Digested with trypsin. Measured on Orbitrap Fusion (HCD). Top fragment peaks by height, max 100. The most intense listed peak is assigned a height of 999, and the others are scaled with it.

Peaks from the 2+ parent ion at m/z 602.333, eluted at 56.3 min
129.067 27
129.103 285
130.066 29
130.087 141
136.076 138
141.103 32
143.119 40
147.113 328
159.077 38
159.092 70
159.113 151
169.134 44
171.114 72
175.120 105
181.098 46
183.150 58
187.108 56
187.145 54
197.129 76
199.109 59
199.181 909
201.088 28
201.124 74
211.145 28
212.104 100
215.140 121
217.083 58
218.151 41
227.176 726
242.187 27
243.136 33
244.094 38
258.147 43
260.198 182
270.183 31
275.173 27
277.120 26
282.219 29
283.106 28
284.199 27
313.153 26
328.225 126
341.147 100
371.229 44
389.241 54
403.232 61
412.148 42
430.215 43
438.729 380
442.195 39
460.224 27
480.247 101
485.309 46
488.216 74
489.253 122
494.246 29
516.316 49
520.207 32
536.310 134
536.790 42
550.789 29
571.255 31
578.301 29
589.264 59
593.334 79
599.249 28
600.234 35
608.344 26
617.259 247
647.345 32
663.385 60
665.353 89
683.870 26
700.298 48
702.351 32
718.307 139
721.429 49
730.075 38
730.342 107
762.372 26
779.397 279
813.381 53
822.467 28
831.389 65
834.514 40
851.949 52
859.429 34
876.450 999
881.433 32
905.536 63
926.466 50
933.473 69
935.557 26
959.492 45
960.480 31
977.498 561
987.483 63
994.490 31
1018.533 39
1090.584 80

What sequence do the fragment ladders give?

The neutral mass of the precursor (m/z 602.333, 2+) is 1202.651 Da.

The y series goes from the C-terminus, and its starting value is water plus a proton (19.018):
y1 147.113: +128.095 = K
y2 260.198: +113.085 = L/I
y3 389.241: +129.043 = E
y4 536.310: +147.069 = F
y5 665.353: +129.043 = E
y6 779.397: +114.044 = N
y7 876.450: +97.053 = P
y8 977.498: +101.048 = T
y9 1090.584: +113.086 = L/I
Last y -> MH+ (whole peptide): 113.07 = L/I

b series read N-terminus first; origin at a proton (1.007):
b2 227.176: +226.169 = possibly L/I + L/I
b3 328.225: +101.049 = T

Matched peptide: LLTPNEFEIK. Calculated mass: 1202.655 Da. The masses do not tell L from I, so that choice is not read from the ladders.

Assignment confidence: 99%
Peak identities: 147.113 (y1+) | 260.198 (y2+) | 389.241 (y3+) | 536.310 (y4+) | 665.353 (y5+) | 779.397 (y6+) | 876.450 (y7+) | 438.729 (y7++) | 977.498 (y8+) | 489.253 (y8++) | 1090.584 (y9+) | 227.176 (b2+) | 328.225 (b3+) | 129.103 (y1-H2O+) | 130.087 (y1-NH3+) | 242.187 (y2-H2O+) | 371.229 (y3-H2O+) | 647.345 (y5-H2O+) | 762.372 (y6-NH3+) | 859.429 (y7-NH3+) | 430.215 (y7-NH3++) | 959.492 (y8-H2O+) | 960.480 (y8-NH3+) | 480.247 (y8-H2O++) | 536.790 (y9-H2O++) | 926.466 (b8-H2O+) | 199.181 (a2+) | 593.334 (precursor-H2O++) | 171.114 (internal TP-CO) | 181.098 (internal TP-H2O) | 187.145 (internal LT-CO) | 197.129 (internal LT-H2O) | 199.109 (internal TP) | 212.104 (internal PN) | 215.140 (internal LT) | 243.136 (internal EI) | 244.094 (internal NE) | 277.120 (internal EF) | 313.153 (internal TPN) | 341.147 (internal PNE) | 442.195 (internal TPNE) | 488.216 (internal PNEF) | 520.207 (internal NEFE) | 617.259 (internal PNEFE) | 730.342 (internal PNEFEI)